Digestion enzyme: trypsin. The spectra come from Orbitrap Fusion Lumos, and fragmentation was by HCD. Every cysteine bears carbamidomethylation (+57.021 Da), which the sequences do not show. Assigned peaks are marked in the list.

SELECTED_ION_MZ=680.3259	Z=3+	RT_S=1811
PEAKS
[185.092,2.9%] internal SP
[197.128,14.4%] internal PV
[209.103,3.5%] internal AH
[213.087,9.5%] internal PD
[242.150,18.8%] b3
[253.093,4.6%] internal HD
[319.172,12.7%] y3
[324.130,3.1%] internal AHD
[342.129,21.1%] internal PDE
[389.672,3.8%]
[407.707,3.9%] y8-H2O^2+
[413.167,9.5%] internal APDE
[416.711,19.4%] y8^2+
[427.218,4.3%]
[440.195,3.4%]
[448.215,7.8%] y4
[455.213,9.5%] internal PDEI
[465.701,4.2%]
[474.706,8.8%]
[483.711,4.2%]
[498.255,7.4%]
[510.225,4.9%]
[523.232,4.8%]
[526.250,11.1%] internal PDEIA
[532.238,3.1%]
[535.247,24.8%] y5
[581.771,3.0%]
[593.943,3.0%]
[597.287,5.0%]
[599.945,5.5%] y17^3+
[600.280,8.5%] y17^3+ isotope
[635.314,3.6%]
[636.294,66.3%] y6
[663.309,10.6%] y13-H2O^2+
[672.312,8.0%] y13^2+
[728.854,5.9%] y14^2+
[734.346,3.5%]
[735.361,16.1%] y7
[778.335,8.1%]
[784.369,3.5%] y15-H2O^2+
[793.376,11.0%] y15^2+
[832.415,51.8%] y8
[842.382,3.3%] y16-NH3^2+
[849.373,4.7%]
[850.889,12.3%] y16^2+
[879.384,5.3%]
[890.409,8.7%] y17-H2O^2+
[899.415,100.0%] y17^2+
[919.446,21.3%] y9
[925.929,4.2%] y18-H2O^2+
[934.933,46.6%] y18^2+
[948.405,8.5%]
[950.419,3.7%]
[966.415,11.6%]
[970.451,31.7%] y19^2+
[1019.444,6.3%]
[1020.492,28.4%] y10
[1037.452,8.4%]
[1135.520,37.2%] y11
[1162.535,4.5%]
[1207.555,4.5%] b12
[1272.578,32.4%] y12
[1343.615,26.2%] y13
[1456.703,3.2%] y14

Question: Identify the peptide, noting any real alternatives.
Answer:
* VAAPDEIAHDTSPVTSESGR - 0.99